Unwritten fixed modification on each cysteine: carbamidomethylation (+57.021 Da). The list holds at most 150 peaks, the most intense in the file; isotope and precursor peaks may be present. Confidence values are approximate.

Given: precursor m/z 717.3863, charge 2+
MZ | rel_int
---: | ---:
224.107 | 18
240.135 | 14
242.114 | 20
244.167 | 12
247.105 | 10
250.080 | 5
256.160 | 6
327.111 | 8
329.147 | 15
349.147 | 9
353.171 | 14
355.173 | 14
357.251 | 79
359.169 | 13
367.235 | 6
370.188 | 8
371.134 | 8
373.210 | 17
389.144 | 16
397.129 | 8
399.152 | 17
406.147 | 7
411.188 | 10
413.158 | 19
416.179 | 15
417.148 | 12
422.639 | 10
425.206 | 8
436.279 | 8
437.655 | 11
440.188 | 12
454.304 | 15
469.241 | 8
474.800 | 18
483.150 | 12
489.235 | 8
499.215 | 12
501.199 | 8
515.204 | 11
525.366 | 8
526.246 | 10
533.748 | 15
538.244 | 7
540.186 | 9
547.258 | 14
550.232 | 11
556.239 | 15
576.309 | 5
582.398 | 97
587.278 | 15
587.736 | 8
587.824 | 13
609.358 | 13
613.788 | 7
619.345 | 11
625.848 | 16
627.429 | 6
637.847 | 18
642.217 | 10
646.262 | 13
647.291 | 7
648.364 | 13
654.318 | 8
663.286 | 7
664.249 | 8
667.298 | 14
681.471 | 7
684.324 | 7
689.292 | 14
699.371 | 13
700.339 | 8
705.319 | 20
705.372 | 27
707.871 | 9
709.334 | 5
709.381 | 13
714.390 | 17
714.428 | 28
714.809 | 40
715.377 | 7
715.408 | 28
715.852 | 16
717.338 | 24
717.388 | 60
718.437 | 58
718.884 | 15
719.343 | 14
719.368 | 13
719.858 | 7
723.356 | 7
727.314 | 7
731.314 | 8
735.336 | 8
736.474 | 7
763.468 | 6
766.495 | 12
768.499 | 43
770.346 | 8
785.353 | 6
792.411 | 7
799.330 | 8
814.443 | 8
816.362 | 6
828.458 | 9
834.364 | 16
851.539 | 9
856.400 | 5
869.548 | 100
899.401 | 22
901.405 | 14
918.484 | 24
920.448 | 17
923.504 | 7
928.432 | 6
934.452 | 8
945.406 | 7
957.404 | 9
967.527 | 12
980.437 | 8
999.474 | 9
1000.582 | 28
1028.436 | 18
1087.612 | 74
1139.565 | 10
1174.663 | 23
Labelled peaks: 357.251 y3 +PLK, 582.398 y5 +PK, 681.471 y6 +V, 768.499 y7 +S, 869.548 y8 +T, 1000.582 y9 +M, 1087.612 y10 +S, 1174.663 y11 +S, 587.824 y11²⁺, 851.539 y8-H2O, 242.114 b3-H2O, 329.147 b4-H2O, 416.179 b5-H2O, 834.364 b9-H2O, 717.388 prec²⁺
Candidate: ASTSSMTSVPKPLK 0.99
Modifications: none; Monoisotopic mass: 1432.7596 Da; Share of listed intensity explained: 31%; Bonds covered: 8 of 13; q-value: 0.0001; Order not shown by the fragments: A1-T3, P10-K11, P12-K14

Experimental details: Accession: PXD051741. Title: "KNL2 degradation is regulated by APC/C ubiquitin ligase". Derived from Arabidopsis thaliana. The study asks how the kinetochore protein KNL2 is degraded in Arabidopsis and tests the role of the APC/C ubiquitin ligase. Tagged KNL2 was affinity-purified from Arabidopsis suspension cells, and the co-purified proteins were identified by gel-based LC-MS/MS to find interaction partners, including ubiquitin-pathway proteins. The sample: extract: IgG bead affinity purification, in-gel tryptic digest. Proteolytic enzyme: trypsin. Instrument: maXis.